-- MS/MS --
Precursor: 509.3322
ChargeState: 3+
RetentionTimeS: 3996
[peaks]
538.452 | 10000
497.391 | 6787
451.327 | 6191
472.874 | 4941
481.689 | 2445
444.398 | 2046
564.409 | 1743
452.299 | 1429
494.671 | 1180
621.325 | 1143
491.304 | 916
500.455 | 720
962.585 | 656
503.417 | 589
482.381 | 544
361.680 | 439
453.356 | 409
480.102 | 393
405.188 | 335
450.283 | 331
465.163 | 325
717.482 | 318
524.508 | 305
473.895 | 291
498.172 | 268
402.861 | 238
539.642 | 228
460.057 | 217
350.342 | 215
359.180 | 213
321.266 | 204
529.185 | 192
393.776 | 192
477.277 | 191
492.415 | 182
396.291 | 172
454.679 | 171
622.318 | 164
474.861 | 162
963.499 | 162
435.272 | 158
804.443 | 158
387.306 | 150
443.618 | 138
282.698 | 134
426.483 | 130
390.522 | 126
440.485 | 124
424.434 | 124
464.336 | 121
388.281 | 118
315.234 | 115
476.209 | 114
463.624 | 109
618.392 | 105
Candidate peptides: {"(tmtpro)-IVTVSTGIK(tmtpro)": "high"}
Elemental formula: C57[13C]14H126N12[15N]4O19 | Calculated monoisotopic mass: 1524.9736 Da | Intensity explained: 18% | Backbone bonds with an ion: 4 of 8 | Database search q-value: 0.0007 | Species: Homo sapiens | Stretches of unproven order: I1-T3, S5-G7
Annotated peaks:
282.698,y2^2+
451.327,y1
564.409,y2
618.392,b3
717.482,b4
962.585,b7

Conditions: The sample under study is from Homo sapiens. The sample: strain: neuroblastoma cell line expressing inducible ALK-BirA*; material: cells; extract: streptavidin pull-down of biotinylated proteins. Protein cleavage by trypsin. Setup: Orbitrap Fusion Lumos, CID.